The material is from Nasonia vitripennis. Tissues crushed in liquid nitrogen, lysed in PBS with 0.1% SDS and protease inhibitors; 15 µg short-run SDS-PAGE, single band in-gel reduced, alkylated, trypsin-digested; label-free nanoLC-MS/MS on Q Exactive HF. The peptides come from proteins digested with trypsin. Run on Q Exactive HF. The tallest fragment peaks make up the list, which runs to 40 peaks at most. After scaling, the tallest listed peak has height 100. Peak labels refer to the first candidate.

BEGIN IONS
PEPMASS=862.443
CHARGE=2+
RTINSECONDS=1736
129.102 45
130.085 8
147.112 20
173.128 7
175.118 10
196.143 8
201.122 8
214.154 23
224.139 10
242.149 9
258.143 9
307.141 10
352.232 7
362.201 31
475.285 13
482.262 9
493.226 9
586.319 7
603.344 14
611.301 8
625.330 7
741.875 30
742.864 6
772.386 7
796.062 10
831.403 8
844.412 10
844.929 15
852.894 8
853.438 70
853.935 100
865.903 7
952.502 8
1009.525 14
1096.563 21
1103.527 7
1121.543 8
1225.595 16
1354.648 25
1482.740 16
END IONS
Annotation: 853.935 -> parent-NH3++, 853.438 -> parent-H2O++, 129.102 -> y1-H2O, 362.201 -> y3, 741.875 -> y13++, 1354.648 -> y12, 214.154 -> a2, 1096.563 -> y10, 147.112 -> y1, 1482.740 -> y13, 1225.595 -> y11, 603.344 -> y5, 1009.525 -> y9, 475.285 -> y4, 224.139 -> b2-H2O, 242.149 -> b2, 258.143 -> y2-NH3, 482.262 -> b4-NH3, 1121.543 -> b10, 611.301 -> b5-NH3, 130.085 -> y1-NH3, 952.502 -> y8, 201.122 -> IS internal, 173.128 -> IS-CO internal, 586.319 -> y5-NH3, 772.386 -> b7, 1103.527 -> b10-H2O, 352.232 -> b3-H2O
Candidate sequences:
- QIKEESGSYVQISQK: 99%
Modified residues: none
Cleavages seen: 10 of 14
Stretches of unproven order: Q1-I2, S8-V10, S13-Q14